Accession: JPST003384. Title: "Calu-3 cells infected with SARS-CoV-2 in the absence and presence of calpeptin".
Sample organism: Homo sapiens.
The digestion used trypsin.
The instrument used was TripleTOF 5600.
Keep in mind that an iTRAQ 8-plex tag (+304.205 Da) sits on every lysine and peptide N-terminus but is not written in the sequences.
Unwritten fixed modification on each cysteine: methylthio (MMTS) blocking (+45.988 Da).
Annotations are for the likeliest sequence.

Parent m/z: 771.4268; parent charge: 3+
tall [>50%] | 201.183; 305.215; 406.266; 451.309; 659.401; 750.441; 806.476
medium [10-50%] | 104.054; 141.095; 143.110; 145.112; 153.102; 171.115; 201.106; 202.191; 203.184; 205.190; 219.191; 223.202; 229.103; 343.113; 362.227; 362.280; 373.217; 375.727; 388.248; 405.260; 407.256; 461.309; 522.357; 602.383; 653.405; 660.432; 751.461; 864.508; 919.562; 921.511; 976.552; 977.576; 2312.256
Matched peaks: 406.266 b1, 750.441 y4, 305.215 intact tag, 806.476 b5, 659.401 b4, 522.357 y2, 653.405 y3, 921.511 y6, 375.727 y4 2+, 201.106 int PM-CO, 919.562 b6, 171.115 int IG, 602.383 b3, 104.054 imm M, 229.103 int PM, 864.508 y5
Interpretation: TPVGFIGLGNMGNPMAK
Conf.: 99%
Precursor mass error: -2.4 ppm | Cleavages seen: 10 of 16 | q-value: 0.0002 | From protein: 3-hydroxyisobutyrate dehydrogenase, mitochondrial (HIBADH, P31937) | Organism: Homo sapiens | Observed mass: 2311.259 Da | Order not fixed by the main ion series: P2-V3, G7-M11, A16-K17